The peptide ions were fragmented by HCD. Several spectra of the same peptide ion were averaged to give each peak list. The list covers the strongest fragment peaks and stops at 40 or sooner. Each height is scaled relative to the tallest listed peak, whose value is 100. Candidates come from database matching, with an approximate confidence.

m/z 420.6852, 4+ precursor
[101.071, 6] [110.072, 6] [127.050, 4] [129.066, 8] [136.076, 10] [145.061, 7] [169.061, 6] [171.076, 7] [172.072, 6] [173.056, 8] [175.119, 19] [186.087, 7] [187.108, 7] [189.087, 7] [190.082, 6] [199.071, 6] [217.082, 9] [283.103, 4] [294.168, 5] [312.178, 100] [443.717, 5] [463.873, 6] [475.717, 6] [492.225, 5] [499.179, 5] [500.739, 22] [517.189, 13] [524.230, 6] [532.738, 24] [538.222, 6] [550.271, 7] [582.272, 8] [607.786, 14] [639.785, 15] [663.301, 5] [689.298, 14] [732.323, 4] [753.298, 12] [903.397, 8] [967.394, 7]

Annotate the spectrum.
y1 at 175.119 | y2 at 312.178 | y7++ at 475.717 | y8++ at 532.738 | y9++ at 582.272 | y10++ at 639.785 | y12++ at 732.323 | b2 at 217.082 | b5 at 517.189 | y2-H2O at 294.168 | y7-CH4SO++ at 443.717 | y8-CH4SO++ at 500.739 | y8-NH3++ at 524.230 | y9-CH4SO++ at 550.271 | y10-CH4SO++ at 607.786 | b2-H2O at 199.071 | b5-H2O at 499.179 | a2 at 189.087 | internal N[Deamidated]G-CO at 145.061 | internal N[Deamidated]G at 173.056 | internal GQ at 186.087 | internal RGYD at 492.225 | Imm-Q at 101.071 | Imm-H at 110.072 | Imm-Y at 136.076

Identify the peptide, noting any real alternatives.
TN[Deamidated]GQDVNM[Oxidation]RGYDHR
How sure: 0.99
Lower-ranked matches: nothing close

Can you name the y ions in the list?
y1, y2, y7, y8, y9, y10 and y12.

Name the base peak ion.
m/z 312.178 represents y2, namely the last 2 residues (HR), charge 1+.

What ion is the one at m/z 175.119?
The m/z 175.119 peak is y1, meaning the last residue (R), charge 1+.

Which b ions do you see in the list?
b2 and b5.